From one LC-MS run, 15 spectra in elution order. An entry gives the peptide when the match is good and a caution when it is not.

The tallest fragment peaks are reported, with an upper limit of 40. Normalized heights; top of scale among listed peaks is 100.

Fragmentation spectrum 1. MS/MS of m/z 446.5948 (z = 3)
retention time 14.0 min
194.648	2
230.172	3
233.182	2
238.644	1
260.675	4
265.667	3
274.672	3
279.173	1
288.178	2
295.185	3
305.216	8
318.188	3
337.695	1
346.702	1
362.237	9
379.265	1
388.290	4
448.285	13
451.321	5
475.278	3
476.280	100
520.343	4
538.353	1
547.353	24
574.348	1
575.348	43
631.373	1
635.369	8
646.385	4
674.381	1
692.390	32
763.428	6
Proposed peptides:
#1 [TMTpro]-GNVAGD[Dehydrated]SK[TMTpro] (prob. 50%)
#2 [TMTpro]-GNVAGDS[Dehydrated]K[TMTpro] (prob. 40%)
Interpreted peaks, assuming the first: 476.280 is b2 | 575.348 is b3 | 692.390 is y4 | 547.353 is a3 | 448.285 is a2 | 362.237 is b1 | 635.369 is y3 | 305.216 is cleaved tag | 763.428 is y5 | 451.321 is y1 | 260.675 is y2-H2O 2+ | 646.385 is b4 | 520.343 is y2-H2O | 318.188 is y3 2+ | 538.353 is y2 | 674.381 is y4-H2O | 337.695 is y4-H2O 2+ | 346.702 is y4 2+

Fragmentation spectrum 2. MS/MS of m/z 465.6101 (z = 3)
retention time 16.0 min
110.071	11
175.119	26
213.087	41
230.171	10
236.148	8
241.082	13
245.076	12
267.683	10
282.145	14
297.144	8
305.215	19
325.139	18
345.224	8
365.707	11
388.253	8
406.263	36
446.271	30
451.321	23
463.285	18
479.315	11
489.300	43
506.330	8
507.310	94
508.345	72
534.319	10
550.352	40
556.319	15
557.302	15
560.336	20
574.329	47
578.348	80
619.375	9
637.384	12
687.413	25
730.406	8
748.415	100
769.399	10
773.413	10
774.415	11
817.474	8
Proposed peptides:
#1 [TMTpro]-TTAPT[Dehydrated]EGK[TMTpro] (prob. 85%)
Interpreted peaks: 507.310 is b2 | 578.348 is b3 | 508.345 is y2 | 489.300 is b2-H2O | 213.087 is internal-T[Dehydrated]E | 550.352 is a3 | 406.263 is b1 | 451.321 is y1 | 560.336 is b3-H2O | 305.215 is cleaved tag | 637.384 is y3 | 479.315 is a2 | 619.375 is y3-H2O | 817.474 is y5

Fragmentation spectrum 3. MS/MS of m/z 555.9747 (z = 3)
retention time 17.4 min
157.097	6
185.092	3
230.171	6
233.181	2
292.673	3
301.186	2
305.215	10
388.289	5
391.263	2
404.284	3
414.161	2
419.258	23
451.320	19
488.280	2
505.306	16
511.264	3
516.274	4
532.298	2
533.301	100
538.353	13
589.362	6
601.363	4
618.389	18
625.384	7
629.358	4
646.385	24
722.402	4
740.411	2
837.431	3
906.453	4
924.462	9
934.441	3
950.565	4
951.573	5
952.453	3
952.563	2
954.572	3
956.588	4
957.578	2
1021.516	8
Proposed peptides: unidentified

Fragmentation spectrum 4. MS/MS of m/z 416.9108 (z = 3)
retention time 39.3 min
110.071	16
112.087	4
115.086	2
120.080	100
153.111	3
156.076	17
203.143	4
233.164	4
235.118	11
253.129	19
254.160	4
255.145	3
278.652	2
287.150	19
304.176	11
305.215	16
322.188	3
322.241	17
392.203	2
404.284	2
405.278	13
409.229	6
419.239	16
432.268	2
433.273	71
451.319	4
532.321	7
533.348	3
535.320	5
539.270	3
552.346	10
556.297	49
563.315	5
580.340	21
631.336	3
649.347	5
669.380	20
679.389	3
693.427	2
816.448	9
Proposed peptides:
#1 [TMTpro]-QFLFRPH (prob. 99%)
Interpreted peaks: 120.080 is immonium F | 433.273 is b1 | 556.297 is y4 | 580.340 is b2 | 669.380 is y5 | 253.129 is y2 | 156.076 is y1 | 305.215 is cleaved tag | 110.071 is immonium H | 405.278 is a1 | 304.176 is internal-FR | 235.118 is y2-H2O | 552.346 is a2 | 816.448 is y6 | 409.229 is y3 | 563.315 is b2-NH3 | 112.087 is immonium R-NH3 | 254.160 is internal-RP | 539.270 is y4-NH3 | 392.203 is y3-NH3 | 693.427 is b3 | 278.652 is y4 2+

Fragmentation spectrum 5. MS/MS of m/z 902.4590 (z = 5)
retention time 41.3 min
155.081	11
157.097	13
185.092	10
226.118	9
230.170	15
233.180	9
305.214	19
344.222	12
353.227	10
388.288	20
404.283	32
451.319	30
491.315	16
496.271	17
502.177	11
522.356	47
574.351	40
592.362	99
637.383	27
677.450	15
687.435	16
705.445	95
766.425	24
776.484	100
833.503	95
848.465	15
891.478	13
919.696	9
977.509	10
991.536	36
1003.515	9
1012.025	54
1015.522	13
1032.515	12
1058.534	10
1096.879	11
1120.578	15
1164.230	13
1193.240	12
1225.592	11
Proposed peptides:
#1 [TMTpro]-VSTLAGPSSDDENEEESK[TMTpro]PEK[TMTpro]EDEPQEDAK[TMTpro] isolated at M+2 (prob. 85%)
#2 [TMTpro]-VSTLAGPSSDDEN[Deamidated]EEESK[TMTpro]PEK[TMTpro]EDEPQEDAK[TMTpro] isolated at M+1 (prob. 5%)
Interpreted peaks, assuming the first: 776.484 is b5 | 592.362 is b3 | 833.503 is b6 | 705.445 is b4 | 1012.025 is y12 2+ | 522.356 is y2 | 574.351 is b3-H2O | 991.536 is y6 | 404.283 is b1 | 451.319 is y1 | 637.383 is y3 | 766.425 is y4 | 305.214 is cleaved tag | 496.271 is y6 2+ | 491.315 is b2 | 687.435 is b4-H2O | 677.450 is a4 | 1120.578 is y7 | 157.097 is internal-PS-CO | 1032.515 is internal-PEK[TMTpro]EDE | 502.177 is internal-ENEE | 155.081 is internal-GP | 185.092 is internal-PS | 1003.515 is y12-NH3 2+ | 226.118 is internal-PQ

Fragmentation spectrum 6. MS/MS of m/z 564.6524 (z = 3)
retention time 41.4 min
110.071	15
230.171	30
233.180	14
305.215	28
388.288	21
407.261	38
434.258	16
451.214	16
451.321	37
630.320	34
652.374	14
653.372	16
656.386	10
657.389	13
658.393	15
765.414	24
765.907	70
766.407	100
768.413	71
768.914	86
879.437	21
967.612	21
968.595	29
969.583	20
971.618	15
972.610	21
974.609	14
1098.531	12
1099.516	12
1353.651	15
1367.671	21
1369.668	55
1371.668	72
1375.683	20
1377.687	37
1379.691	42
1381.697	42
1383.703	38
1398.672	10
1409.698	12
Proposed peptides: no reliable match

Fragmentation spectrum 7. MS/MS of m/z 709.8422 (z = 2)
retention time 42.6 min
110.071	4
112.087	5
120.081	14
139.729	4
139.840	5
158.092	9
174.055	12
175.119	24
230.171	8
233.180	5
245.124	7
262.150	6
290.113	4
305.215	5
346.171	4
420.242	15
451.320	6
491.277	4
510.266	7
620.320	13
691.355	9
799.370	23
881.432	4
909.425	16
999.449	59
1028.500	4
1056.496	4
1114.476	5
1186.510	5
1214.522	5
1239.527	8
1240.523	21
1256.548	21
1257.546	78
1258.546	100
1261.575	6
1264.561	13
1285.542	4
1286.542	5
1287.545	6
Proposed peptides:
#1 [TMTpro]-DAEAW[Dioxidation]FTSR (prob. 90%)
Interpreted peaks: 999.449 is y8 | 175.119 is y1 | 799.370 is y6 | 909.425 is b5 | 420.242 is b1 | 120.081 is immonium F | 620.320 is b3 | 691.355 is b4 | 158.092 is y1-NH3 | 510.266 is y4 | 245.124 is y2-NH3 | 262.150 is y2 | 305.215 is cleaved tag | 112.087 is immonium R-NH3 | 346.171 is y3-NH3 | 881.432 is a5 | 491.277 is b2 | 1056.496 is b6 | 1028.500 is a6

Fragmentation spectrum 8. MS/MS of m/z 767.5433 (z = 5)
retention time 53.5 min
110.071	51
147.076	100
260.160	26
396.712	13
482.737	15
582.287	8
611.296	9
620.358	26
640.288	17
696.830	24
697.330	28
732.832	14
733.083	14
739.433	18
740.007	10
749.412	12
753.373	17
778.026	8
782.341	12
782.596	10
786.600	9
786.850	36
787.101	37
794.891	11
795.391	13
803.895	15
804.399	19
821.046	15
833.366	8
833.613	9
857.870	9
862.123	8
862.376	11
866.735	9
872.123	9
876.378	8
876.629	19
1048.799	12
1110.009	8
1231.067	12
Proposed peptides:
#1 [TMTpro]-TRDDGDEEGLLTHSEEELEHSQDTDADDGALQ isolated at M+2 (prob. 85%)
Interpreted peaks: 147.076 is y1 | 110.071 is immonium H | 697.330 is b10 2+ 13C | 260.160 is y2 | 696.830 is b10 2+ | 804.399 is b12 2+ 13C | 753.373 is b11 2+ | 640.288 is b9 2+ | 482.737 is b6 2+ | 803.895 is b12 2+ | 795.391 is b12-NH3 2+ | 396.712 is b4 2+ | 794.891 is b12-H2O 2+ | 740.007 is b17 3+

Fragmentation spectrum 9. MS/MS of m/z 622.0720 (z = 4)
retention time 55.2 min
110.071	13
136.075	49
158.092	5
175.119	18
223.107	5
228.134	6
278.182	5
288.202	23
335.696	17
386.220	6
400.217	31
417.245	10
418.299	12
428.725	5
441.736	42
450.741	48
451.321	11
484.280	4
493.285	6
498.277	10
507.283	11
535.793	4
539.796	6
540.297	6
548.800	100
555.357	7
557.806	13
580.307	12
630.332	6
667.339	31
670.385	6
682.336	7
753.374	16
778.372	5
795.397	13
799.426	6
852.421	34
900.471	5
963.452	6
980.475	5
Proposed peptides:
#1 [TMTpro]-LHDETLTYLNQGQSYEIR isolated at M+1 (prob. 95%)
Interpreted peaks: 548.800 is b7-H2O 2+ | 136.075 is immonium Y | 450.741 is b5 2+ | 441.736 is b5-H2O 2+ | 852.421 is y7 | 667.339 is y5 | 400.217 is b4 2+ | 288.202 is y2 | 175.119 is y1 | 335.696 is b3 2+ | 110.071 is immonium H | 795.397 is y6 | 557.806 is b7 2+ | 418.299 is b1 | 580.307 is y4 | 507.283 is b6 2+ | 417.245 is y3 | 498.277 is b6-H2O 2+ | 555.357 is b2 | 670.385 is b3 | 963.452 is y8-NH3 | 799.426 is b4 | 630.332 is b8-H2O 2+ | 228.134 is internal-LN | 278.182 is b2 2+ | 980.475 is y8 | 158.092 is y1-NH3 | 778.372 is y6-NH3 | 900.471 is b5

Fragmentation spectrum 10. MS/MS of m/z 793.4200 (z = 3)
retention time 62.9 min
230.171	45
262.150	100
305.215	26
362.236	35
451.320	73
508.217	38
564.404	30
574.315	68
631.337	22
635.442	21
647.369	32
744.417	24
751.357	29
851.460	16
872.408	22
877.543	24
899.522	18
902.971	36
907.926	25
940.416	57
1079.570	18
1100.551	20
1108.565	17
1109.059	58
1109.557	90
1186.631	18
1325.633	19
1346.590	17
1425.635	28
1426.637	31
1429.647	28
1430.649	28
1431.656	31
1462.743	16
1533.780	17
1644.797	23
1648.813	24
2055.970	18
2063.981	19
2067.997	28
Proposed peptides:
#1 [TMTpro]-GPDGLTAFEATDNQAIK[TMTpro], carrying a sodium ion in place of a proton (+21.982 Da) at an undetermined site (prob. 90%)
Interpreted peaks: 451.320 is y1 | 574.315 is b3 | 902.971 is y14 2+ | 362.236 is b1 | 564.404 is y2 | 305.215 is cleaved tag | 877.543 is y5 | 744.417 is b5 | 631.337 is b4 | 635.442 is y3 | 1186.631 is y8 | 1533.780 is y11 | 1462.743 is y10

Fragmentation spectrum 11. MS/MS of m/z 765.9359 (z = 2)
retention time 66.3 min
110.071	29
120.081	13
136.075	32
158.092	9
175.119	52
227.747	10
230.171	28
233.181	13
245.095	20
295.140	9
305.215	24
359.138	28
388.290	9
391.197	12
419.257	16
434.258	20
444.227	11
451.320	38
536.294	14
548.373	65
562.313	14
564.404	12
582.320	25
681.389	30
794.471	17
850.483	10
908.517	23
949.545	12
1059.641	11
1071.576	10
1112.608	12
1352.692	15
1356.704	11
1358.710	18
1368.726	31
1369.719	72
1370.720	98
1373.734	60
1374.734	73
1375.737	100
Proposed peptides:
#1 [TMTpro]-NYVLNYLATR (prob. 99%)
Interpreted peaks: 175.119 is y1 | 136.075 is immonium Y | 681.389 is b3 | 582.320 is b2 | 305.215 is cleaved tag | 908.517 is b5 | 794.471 is b4 | 419.257 is b1 | 949.545 is y8 | 1112.608 is y9 | 391.197 is internal-LNY | 1071.576 is b6 | 850.483 is y7 | 158.092 is y1-NH3

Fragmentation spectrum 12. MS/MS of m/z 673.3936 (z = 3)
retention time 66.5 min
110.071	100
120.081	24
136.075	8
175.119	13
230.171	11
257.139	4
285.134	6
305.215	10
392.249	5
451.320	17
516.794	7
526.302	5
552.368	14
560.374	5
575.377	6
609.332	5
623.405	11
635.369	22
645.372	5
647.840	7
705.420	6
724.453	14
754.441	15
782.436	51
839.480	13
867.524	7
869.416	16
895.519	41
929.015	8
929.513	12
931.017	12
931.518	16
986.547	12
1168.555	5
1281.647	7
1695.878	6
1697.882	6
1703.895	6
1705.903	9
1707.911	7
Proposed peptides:
#1 [TMTpro]-K[TMTpro]LALDMEISAYR (prob. 80%)
Interpreted peaks: 869.416 is y7 | 175.119 is y1 | 305.215 is cleaved tag | 136.075 is immonium Y | 1281.647 is y11 | 705.420 is b7 2+ | 575.377 is b5 2+ | 1168.555 is y10 | 609.332 is y5

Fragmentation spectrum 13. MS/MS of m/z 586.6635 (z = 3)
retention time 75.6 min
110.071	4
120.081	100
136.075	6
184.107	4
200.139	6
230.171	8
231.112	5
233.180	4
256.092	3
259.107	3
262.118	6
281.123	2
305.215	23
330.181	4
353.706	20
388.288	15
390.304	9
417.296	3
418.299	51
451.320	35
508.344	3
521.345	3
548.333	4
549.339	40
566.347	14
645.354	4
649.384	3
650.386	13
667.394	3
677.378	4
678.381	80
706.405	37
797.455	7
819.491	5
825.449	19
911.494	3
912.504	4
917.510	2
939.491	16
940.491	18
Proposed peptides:
#1 [TMTpro]-LMEFNLGT[Dehydrated]DK[TMTpro] (prob. 75%)
Interpreted peaks: 120.081 is immonium F | 678.381 is b3 | 418.299 is b1 | 549.339 is b2 | 706.405 is y4 | 451.320 is y1 | 305.215 is cleaved tag | 353.706 is y4 2+ | 825.449 is b4 | 940.491 is b5 13C | 939.491 is b5 | 566.347 is y2 | 650.386 is a3 | 390.304 is a1 | 797.455 is a4 | 262.118 is internal-FN | 819.491 is y5 | 548.333 is y2-H2O | 521.345 is a2 | 911.494 is a5 | 649.384 is y3 | 256.092 is internal-GT[Dehydrated]D

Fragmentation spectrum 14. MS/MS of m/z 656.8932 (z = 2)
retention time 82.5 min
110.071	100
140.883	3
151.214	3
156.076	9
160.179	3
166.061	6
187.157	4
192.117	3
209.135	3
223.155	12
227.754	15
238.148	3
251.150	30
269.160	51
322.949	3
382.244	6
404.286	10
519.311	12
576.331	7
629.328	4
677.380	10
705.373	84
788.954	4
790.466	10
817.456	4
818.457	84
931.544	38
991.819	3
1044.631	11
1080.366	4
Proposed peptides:
#1 [TMTpro]-VDGEIILHL (prob. 99%)
Interpreted peaks: 110.071 is immonium H | 818.457 is b5 | 705.373 is b4 | 269.160 is y2 | 931.544 is b6 | 251.150 is y2-H2O | 519.311 is b2 | 1044.631 is b7 | 404.286 is b1 | 677.380 is a4 | 790.466 is a5 | 576.331 is b3 | 382.244 is y3

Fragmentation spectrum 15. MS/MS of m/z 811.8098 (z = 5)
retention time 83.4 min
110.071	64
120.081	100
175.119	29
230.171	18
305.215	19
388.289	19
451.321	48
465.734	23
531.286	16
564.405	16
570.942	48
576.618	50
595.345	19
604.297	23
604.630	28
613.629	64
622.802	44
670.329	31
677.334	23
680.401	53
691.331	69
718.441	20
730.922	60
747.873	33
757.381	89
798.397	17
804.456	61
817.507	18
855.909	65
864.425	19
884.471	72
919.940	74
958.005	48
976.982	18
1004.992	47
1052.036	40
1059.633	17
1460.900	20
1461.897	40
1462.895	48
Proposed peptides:
#1 [TMTpro]-EGSTHNWQHITDQIGMFC[Carbamidomethyl]FTGLK[TMTpro]PEQVER isolated at M+1 (prob. 99%)
Interpreted peaks: 120.081 is immonium F | 757.381 is y6 | 919.940 is b13 2+ | 884.471 is y12 2+ | 691.331 is b9 2+ | 855.909 is b12 2+ | 110.071 is immonium H | 613.629 is b13 3+ | 804.456 is y11 2+ | 730.922 is y10 2+ | 680.401 is y9 2+ | 570.942 is b12 3+ | 958.005 is y13 2+ | 1004.992 is b15 2+ | 622.802 is b8 2+ | 1052.036 is y15 2+ | 747.873 is b10 2+ | 670.329 is b15 3+ | 175.119 is y1 | 465.734 is b6 2+ | 595.345 is y7 2+ | 305.215 is cleaved tag | 798.397 is b11 2+ | 531.286 is y4

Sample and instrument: Derived from Homo sapiens. Sample details: material: cells. The protease here was trypsin. Method used for fragmentation: HCD.